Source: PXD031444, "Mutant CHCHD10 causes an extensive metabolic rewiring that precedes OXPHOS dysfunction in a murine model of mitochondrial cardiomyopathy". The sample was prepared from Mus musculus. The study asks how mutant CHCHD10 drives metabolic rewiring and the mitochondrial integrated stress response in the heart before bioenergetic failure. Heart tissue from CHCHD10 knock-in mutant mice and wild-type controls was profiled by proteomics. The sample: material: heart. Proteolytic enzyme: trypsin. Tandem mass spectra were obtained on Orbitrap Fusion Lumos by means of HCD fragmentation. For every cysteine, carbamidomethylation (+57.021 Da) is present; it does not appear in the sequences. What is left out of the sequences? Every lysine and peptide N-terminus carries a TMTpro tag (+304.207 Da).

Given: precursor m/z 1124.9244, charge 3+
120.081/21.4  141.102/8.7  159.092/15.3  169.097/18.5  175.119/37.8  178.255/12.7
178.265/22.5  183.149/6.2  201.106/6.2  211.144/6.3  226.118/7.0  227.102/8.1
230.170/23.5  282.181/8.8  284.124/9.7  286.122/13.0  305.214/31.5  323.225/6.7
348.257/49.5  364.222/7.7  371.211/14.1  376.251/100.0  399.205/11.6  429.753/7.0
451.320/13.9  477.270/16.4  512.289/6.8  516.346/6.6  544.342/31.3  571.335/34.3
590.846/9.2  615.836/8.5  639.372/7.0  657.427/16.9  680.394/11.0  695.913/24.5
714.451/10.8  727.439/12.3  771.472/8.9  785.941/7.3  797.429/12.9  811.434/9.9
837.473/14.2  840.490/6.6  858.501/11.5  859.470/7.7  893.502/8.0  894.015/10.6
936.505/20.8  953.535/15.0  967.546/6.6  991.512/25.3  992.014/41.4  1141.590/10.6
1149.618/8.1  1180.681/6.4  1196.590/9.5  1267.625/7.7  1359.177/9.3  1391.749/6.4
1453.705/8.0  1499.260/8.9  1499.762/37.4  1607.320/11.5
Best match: APALGGSFSGLEPMGLLWAMEPERPLWR
Estimated probability: 90%
Modifications: only the fixed ones
Bond coverage: 12 of 27
Protein's organism: Mus musculus
Labelled peaks:
175.119	y1
571.335	y4
727.439	y5
364.222	y5^2+
953.535	y7
477.270	y7^2+
991.512	y16^2+
1499.260	y27^2+
376.251	b1
544.342	b3
657.427	b4
714.451	b5
771.472	b6
858.501	b7
1149.618	b10
1391.749	b12
936.505	y7-17
1196.590	y9-17
1267.625	y10-17
1453.705	y11-17
840.490	b7-18
348.257	a1
516.346	a3
141.102	int. PA-28
169.097	int. PA
183.149	int. PL-28
211.144	int. PL
227.102	int. EP
282.181	int. PAL
286.122	int. PMG
371.211	int. LWA
399.205	int. PMGL
512.289	int. PMGLL
120.081	F immonium
159.092	W immonium
305.214	tag ion
992.014	y16^2+ M+1